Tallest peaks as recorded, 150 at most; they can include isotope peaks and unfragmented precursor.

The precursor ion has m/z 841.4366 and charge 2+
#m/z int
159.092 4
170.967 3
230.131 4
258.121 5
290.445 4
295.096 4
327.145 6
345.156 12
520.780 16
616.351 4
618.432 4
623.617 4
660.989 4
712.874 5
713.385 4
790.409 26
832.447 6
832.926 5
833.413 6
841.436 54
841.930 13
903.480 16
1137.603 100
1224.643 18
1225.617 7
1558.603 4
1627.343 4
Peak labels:
- imm. W, 159.09
- a2, 230.13
- b2, 258.12
- b3-H2O, 327.15
- b3, 345.16
- y10++, 520.78
- y6, 616.35
- y14++, 712.87
- y8, 790.41
- precursor-H2O++, 832.45
- precursor-NH3++, 832.93
- precursor++, 841.44
- y9, 903.48
- y11, 1137.60
- y12, 1224.64
Peptide call: WASLSPHLSSAEGLAR (99%)
Modified residues: none; Theoretical neutral mass: 1680.8584 Da; Precursor mass error: +0.2 ppm; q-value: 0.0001; Residues the ladder does not order: W1-A2, A11-R16

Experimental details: Organisms in this study: Spodoptera frugiperda and Trichoplusia ni. Conditions of this sample: strain: High Five; material: cells; extract: tryptic peptides, high pH reversed-phase prefractionated; method: MaxQuant Andromeda peak list, HCD FTMS. The proteins were cleaved with trypsin. Processing: isotope clusters collapsed and converted to charge 1; other peaks left as measured.